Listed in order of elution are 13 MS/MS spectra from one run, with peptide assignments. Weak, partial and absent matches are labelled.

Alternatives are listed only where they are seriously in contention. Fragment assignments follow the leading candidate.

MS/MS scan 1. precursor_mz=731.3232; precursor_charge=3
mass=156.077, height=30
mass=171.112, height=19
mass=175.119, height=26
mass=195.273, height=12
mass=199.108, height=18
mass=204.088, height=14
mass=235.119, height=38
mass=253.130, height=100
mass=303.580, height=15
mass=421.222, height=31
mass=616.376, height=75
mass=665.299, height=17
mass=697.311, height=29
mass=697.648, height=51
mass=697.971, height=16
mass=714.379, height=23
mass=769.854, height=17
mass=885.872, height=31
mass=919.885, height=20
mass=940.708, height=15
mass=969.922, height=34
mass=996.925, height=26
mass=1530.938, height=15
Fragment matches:
mz,ion
156.077,y1+
171.112,a2+
199.108,b2+
235.119,y2-H2O+
253.130,y2+
421.222,y4+
697.311,y13++
885.872,b18++
919.885,y18++
969.922,b20++
996.925,y20++
Suggested sequence: TPGPDDASGSEEADREGVPAPH with an M+1 precursor (0.90)

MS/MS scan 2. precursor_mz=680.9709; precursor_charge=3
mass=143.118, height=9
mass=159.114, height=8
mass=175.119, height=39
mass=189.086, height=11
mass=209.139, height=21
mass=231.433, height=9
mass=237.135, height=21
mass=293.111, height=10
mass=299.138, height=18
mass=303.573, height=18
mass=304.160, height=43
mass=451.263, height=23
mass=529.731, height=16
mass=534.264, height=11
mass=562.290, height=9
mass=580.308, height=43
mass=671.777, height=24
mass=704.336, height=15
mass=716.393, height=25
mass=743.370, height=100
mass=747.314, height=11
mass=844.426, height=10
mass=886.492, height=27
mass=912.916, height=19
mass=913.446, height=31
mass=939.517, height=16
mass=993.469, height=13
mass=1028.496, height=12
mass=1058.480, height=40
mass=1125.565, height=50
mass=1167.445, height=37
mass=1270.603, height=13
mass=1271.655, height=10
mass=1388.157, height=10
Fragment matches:
mz,ion
175.119,y1+
189.086,a2+
293.111,internal-YE
451.263,y3+
562.290,y4-H2O+
580.308,y4+
704.336,y12++
743.370,y5+
912.916,y16++
1028.496,y8+
1167.445,b12-H2O+
1270.603,y11+
Suggested sequence: ESGSSWHGGQDGLYEYLR (0.90)

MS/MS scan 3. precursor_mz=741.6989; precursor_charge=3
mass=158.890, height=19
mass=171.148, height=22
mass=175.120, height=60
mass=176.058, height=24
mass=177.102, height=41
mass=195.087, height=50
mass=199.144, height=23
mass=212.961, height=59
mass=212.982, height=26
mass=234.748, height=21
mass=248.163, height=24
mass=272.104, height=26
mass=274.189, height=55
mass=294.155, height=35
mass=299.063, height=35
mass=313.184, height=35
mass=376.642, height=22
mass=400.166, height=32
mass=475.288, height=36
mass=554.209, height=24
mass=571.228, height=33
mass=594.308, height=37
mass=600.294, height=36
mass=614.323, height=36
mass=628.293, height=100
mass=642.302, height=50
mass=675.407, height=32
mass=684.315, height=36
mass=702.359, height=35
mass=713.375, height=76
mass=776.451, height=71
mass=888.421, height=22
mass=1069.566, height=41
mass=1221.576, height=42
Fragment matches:
mz,ion
177.102,a2+
248.163,y2+
400.166,internal-PC[+71.0371]Q
475.288,y4+
571.228,internal-PC[+71.0371]QGN
675.407,y6+
684.315,internal-PC[+71.0371]QGNI
776.451,y7+
888.421,b8+
1221.576,y11+
Suggested sequence: GFPC[+71.0371]QGNILDDNTTSINLTK with an M+1 precursor (0.90)

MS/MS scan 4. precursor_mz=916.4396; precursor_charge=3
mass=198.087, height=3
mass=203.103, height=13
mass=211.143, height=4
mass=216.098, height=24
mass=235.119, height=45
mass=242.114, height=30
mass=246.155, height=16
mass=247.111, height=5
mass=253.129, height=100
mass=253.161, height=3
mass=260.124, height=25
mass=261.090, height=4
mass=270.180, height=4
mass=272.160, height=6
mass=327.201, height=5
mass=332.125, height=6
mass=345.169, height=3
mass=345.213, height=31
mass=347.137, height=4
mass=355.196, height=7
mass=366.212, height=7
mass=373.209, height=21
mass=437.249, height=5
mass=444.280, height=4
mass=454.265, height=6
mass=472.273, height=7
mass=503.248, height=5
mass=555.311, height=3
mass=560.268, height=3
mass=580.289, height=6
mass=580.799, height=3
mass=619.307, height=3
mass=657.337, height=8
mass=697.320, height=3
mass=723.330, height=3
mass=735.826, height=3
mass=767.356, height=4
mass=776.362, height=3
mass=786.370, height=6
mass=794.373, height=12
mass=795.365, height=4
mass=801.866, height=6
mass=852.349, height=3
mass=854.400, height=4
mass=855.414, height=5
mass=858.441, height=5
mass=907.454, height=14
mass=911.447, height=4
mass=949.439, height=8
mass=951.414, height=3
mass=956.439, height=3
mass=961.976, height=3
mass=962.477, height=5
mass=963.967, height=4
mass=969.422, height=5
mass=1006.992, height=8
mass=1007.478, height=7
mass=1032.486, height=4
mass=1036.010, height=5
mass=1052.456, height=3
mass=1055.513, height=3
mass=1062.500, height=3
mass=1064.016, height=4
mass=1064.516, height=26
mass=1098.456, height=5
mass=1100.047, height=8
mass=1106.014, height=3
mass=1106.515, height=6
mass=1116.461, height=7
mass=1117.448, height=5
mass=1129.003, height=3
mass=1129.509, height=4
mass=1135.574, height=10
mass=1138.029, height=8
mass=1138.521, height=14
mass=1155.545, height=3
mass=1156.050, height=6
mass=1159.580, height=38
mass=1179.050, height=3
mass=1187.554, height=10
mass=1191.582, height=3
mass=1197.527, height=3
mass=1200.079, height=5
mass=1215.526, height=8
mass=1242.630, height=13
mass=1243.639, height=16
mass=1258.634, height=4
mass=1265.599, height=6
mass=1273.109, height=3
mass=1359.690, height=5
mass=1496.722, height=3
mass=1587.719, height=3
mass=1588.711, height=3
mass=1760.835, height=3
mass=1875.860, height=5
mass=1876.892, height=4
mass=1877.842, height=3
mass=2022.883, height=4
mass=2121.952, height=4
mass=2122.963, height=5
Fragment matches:
mz,ion
198.087,b2-H2O+
216.098,b2+
246.155,y2+
347.137,b3+
855.414,y16++
858.441,y8+
962.477,y18++
1032.486,y9+
1036.010,y19++
1055.513,y20-H2O++
1064.516,y20++
1100.047,y21++
1135.574,y22++
1155.545,b22-H2O++
1156.050,b22-NH3++
1191.582,y23-NH3++
1200.079,y23++
1242.630,y11+
1243.639,y11+ M+1
1265.599,y24++
Suggested sequence: SQMEAAGFTISGAN[+0.9840]HPIC[+71.0371]PVMLGDAR with an M+2 precursor (0.80)

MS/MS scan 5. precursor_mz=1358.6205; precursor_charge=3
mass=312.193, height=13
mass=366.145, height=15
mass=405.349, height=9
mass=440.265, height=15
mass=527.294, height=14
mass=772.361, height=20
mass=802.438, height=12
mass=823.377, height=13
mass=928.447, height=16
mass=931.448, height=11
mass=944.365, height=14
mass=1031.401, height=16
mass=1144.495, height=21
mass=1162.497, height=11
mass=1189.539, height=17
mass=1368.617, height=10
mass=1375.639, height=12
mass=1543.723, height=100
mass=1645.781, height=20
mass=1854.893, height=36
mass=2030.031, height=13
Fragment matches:
mz,ion
312.193,internal-PLT
440.265,y4+
527.294,y5+
772.361,y15++
931.448,y9+
944.365,b9-H2O+
1031.401,b10-H2O+
1144.495,b11-H2O+
1162.497,b11+
1189.539,y11+
1375.639,y13+
1543.723,y15+
1854.893,y18+
Suggested sequence: ETGSEC[+71.0371]GNLSLPDVEDSPAASSPLTPASVEESESTSPAPR with an M+2 precursor (0.60)

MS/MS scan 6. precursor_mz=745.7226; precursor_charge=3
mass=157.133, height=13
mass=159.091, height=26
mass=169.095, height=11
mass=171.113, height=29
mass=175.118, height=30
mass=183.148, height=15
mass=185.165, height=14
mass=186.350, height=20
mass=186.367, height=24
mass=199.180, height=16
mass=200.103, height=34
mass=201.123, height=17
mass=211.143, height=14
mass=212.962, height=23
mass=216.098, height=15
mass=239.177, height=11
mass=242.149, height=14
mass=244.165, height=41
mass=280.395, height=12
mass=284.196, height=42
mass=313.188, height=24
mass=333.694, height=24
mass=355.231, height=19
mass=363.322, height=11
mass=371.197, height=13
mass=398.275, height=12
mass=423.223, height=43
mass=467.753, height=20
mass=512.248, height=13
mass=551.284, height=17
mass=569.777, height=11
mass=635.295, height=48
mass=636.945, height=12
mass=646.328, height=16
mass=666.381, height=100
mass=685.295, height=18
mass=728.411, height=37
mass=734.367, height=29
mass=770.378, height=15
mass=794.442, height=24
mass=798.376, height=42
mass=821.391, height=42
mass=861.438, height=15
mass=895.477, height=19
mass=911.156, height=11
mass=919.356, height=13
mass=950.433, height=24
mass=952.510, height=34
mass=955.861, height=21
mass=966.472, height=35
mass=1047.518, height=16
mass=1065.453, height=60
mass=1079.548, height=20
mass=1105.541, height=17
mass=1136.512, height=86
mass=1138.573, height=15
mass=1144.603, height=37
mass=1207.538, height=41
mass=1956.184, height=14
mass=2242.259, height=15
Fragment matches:
mz,ion
201.123,a2+
216.098,internal-GTG
242.149,internal-ALG
244.165,y2+
333.694,y6++
423.223,internal-PPEV
467.753,y10-H2O++
666.381,y6+
685.295,b6+
770.378,a7+
794.442,y8+
798.376,b7+
895.477,y9+
952.510,y10+
966.472,b9+
1079.548,b10+
1138.573,y12-H2O+
Suggested sequence: LN[+0.9840]DGHFIPALGFGTGAPPEVPK (0.85)

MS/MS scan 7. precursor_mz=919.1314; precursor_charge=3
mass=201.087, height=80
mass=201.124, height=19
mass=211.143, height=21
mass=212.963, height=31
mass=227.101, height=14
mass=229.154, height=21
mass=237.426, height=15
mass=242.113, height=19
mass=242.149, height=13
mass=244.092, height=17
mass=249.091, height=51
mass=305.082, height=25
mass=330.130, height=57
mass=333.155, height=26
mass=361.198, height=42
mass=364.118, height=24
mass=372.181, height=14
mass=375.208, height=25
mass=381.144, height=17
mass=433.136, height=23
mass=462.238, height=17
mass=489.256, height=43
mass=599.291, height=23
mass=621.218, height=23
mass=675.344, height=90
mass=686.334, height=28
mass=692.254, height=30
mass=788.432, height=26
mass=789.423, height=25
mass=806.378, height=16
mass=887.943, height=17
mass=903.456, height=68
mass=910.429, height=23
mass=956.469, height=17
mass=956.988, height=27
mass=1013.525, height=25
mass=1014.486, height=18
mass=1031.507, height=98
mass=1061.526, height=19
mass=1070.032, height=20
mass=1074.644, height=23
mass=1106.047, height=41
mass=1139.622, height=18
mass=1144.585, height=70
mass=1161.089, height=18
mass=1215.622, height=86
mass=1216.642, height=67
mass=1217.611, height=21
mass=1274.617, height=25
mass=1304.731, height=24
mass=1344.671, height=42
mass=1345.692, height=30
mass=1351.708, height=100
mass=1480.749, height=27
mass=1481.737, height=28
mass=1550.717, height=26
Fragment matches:
mz,ion
201.087,b2+
330.130,b3+
375.208,y3+
462.238,y4+
599.291,y5+
686.334,y6+
956.988,y17++
1013.525,y18++
1139.622,y10+
1274.617,b12+
1351.708,y12+
1480.749,y13+
Suggested sequence: AEELSAQLGFQ[+0.9840]VEPDQVILSHSPMK with an M+1 precursor (0.60) or AEELSAQLGFQVEPDQVILSHSPMK with an M+2 precursor (0.25)
Either deamidation, or the instrument picked a heavier isotope.

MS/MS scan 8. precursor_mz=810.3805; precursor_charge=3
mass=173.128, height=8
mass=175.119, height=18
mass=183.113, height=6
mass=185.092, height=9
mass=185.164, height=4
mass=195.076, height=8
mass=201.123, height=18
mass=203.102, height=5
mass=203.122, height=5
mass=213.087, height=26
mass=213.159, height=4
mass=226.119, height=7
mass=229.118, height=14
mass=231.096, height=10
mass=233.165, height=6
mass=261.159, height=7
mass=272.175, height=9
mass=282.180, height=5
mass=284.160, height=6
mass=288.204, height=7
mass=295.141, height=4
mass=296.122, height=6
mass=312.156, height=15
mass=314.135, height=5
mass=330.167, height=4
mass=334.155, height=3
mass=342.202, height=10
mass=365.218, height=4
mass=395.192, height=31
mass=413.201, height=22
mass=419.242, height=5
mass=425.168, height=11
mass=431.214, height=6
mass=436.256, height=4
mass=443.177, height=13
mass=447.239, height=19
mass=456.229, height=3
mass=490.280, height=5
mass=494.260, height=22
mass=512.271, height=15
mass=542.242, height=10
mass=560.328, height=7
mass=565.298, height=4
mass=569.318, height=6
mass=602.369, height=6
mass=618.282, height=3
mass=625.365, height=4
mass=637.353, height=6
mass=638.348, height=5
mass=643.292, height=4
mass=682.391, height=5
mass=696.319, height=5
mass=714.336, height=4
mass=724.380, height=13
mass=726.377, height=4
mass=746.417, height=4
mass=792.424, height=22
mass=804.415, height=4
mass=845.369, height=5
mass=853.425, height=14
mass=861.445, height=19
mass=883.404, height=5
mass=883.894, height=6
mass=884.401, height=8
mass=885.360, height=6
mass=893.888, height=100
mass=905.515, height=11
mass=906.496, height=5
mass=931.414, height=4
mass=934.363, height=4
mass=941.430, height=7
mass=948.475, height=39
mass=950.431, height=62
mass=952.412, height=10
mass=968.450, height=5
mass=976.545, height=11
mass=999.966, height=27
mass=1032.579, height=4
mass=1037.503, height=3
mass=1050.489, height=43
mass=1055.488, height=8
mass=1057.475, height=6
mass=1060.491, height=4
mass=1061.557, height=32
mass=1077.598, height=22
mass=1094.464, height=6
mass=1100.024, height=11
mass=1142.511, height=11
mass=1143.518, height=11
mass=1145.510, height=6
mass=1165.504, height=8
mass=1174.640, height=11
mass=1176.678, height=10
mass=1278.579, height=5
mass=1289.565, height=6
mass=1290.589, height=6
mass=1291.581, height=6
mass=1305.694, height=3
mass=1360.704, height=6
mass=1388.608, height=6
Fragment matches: no ion series assigned
Suggested sequence: unassigned

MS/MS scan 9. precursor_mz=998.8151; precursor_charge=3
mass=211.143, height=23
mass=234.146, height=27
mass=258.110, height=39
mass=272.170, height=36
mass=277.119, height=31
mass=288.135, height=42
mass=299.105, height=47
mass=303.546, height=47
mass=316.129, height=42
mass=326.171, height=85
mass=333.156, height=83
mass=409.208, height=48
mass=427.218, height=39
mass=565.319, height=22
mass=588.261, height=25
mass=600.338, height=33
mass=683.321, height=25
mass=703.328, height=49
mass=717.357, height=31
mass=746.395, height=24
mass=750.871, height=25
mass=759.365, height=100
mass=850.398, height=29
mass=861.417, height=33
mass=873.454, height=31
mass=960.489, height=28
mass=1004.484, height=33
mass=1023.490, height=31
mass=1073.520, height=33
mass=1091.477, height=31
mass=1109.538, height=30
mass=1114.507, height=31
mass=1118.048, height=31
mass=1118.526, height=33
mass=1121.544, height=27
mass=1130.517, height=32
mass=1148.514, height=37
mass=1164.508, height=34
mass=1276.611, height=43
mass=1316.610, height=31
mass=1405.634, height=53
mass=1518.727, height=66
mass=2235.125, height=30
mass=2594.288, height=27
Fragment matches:
mz,ion
316.129,y2-NH3+
326.171,internal-PVE
333.156,y2+
427.218,internal-PVET
703.328,b12++
750.871,b13-H2O++
759.365,y6+
1004.484,b17++
1109.538,b19-NH3++
1118.048,b19++
1130.517,b10-H2O+
1276.611,b11+
1405.634,b12+
1518.727,b13+
2235.125,b19+
Suggested sequence: LTYDHFGQSVQEIFEVNNLPVETWQ with an M+1 precursor (0.85)

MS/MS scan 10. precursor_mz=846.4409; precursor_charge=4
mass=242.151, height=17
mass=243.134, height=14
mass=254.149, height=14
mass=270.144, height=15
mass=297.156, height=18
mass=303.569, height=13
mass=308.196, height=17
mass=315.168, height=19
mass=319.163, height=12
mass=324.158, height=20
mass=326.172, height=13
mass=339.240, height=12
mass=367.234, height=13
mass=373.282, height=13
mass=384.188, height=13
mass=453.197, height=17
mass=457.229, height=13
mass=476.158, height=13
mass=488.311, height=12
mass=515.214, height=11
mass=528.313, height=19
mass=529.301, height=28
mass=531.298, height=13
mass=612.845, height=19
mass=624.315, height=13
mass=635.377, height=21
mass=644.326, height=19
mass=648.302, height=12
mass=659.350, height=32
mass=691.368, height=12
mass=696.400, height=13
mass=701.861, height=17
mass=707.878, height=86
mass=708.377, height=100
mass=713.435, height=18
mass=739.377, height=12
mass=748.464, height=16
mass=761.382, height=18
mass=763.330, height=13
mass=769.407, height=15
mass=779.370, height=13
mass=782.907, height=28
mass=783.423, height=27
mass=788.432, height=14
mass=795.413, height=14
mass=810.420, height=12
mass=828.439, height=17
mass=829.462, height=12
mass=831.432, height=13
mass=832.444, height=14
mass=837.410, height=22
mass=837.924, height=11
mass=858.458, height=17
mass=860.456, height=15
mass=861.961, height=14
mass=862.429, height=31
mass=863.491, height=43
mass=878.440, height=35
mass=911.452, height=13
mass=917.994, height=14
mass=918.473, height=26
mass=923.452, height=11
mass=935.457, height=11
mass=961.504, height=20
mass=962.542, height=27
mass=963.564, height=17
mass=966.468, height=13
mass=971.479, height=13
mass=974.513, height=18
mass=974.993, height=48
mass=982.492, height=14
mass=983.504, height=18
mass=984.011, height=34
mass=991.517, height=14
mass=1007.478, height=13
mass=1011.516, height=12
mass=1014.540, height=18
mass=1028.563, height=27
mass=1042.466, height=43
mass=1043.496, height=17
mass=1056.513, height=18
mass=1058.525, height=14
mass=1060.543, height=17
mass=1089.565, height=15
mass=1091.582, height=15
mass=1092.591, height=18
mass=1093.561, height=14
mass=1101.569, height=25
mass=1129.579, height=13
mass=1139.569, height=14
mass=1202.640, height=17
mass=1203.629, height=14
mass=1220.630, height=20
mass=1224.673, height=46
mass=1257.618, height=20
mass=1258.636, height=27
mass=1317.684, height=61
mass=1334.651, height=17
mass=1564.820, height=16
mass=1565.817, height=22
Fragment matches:
mz,ion
297.156,b3-H2O+
308.196,internal-PPI
315.168,b3+
324.158,internal-PPE
373.282,y3+
384.188,b4-H2O+
453.197,internal-PPEE
457.229,internal-EVDI
488.311,y4+
531.298,b15+++
635.377,y5+
659.350,y11++
691.368,b7-H2O+
707.878,y12++
708.377,y12++ M+1
748.464,y6+
788.432,b8-H2O+
863.491,y7+
962.542,y8+
974.513,b19-H2O++
974.993,b19-NH3++
983.504,b19++
984.011,b19++ M+1
1058.525,y19++
1091.582,y9+
1092.591,y9+ M+1
1202.640,y10-H2O+
1203.629,y10-NH3+
1220.630,y10+
1317.684,y11+
Suggested sequence: QSVSPPIPHLHALLTSGDDPPEEVDIFDLLK with an M+3 precursor (0.90)

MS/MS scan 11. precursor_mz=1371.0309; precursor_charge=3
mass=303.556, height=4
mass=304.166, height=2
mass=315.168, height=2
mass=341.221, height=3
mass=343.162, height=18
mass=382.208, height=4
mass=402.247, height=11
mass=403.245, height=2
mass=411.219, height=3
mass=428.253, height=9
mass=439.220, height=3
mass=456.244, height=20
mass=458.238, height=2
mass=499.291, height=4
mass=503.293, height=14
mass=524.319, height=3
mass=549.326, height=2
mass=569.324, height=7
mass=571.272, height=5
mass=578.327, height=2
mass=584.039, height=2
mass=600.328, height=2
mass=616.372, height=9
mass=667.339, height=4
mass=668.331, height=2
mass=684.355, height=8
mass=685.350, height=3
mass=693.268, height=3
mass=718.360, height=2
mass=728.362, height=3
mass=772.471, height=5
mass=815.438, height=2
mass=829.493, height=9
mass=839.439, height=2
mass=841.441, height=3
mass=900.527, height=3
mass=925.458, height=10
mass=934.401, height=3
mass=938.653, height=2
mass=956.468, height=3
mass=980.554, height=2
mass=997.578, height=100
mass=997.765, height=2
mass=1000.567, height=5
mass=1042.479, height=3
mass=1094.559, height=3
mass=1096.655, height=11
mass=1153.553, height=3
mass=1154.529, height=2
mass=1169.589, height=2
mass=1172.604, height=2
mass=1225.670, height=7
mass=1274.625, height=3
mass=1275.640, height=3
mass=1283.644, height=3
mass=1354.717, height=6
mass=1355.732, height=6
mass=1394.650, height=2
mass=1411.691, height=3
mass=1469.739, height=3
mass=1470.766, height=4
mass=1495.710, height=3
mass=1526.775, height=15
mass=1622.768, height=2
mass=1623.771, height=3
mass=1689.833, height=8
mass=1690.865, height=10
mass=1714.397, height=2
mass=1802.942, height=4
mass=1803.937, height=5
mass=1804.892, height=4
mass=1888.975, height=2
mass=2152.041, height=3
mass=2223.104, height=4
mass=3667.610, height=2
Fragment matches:
mz,ion
315.168,a3+
343.162,b3+
382.208,internal-PAGGV
402.247,y4+
439.220,b4-NH3+
456.244,b4+
499.291,y11++
503.293,y5+
569.324,b5+
616.372,y6+
667.339,b6-NH3+
684.355,b6+
772.471,y8+
829.493,y9+
900.527,y10+
925.458,b9+
980.554,y11-NH3+
997.578,y11+
1096.655,y12+
1169.589,b11+
1225.670,y13+
1283.644,y25-H2O++
1354.717,y14+
1355.732,y14+ M+1
1411.691,b13+
1469.739,y15+
1526.775,y16+
1689.833,y17+
1802.942,y18+
1803.937,y18+ M+1
Suggested sequence: IDNLIDPGSPFLELSQFAGYQLYGDEEVPAGGVITGIGR with an M+3 precursor (0.90) or IDNLIDPGSPFLELSQFAGYQ[+0.9840]LYGDEEVPAGGVITGIGR with an M+2 precursor (0.10)
Either deamidation, or the instrument picked a heavier isotope.

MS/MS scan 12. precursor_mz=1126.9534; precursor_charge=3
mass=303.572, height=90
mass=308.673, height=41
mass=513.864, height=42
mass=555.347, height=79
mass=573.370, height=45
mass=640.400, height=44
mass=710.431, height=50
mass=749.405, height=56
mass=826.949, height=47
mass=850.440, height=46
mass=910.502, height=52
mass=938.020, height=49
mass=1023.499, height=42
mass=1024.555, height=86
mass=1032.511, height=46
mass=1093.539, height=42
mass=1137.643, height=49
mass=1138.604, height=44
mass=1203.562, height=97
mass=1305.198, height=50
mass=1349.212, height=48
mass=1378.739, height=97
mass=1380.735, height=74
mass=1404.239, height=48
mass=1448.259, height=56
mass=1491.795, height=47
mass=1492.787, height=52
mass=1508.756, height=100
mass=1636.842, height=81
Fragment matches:
mz,ion
555.347,b5+
573.370,y5+
710.431,y6+
749.405,b14-H2O++
910.502,y8+
1024.555,y9+
1137.643,y10+
1380.735,y12+
1508.756,y13+
1636.842,y14+
Suggested sequence: KLELAQSGLDLFTVLLQQNELNAEHTALLR with an M+1 precursor (0.85)

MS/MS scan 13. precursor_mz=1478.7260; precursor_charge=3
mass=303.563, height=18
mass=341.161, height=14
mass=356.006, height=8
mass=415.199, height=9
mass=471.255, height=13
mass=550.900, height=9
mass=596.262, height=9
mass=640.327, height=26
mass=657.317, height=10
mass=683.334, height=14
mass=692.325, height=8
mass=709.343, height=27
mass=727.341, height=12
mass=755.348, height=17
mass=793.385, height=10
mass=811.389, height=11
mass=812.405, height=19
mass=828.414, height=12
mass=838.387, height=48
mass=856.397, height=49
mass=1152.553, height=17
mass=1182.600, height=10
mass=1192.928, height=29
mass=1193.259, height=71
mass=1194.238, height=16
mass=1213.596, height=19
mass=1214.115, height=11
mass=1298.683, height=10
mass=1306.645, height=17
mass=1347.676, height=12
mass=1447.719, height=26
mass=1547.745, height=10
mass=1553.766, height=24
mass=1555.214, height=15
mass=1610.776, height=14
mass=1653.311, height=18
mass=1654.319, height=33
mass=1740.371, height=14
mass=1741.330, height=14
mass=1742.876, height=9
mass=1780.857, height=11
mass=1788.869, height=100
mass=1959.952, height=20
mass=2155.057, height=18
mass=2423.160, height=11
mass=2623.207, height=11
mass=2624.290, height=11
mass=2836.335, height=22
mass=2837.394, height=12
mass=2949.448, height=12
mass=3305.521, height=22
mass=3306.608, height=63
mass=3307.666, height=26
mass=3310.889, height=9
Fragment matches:
mz,ion
341.161,internal-PGW
415.199,b3+
811.389,y7-H2O+
812.405,y14-NH3++
838.387,b7-H2O+
856.397,b7+
1182.600,y10-NH3+
1347.676,y24++
1447.719,y26++
1553.766,y28++
1740.371,y31++
1788.869,y32++
Suggested sequence: WLDTPGWPPYLPDLSPGDSLMRPAEELAQLWAAEELDPR with an M+2 precursor (0.60)

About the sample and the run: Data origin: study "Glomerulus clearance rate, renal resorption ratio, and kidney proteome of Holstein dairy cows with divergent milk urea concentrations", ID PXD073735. The sample was obtained from Bos taurus. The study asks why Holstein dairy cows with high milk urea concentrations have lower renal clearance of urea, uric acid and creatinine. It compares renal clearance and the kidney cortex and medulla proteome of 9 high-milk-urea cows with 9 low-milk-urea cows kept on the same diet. The proteins were cleaved with trypsin. Source instrument: Q Exactive HF.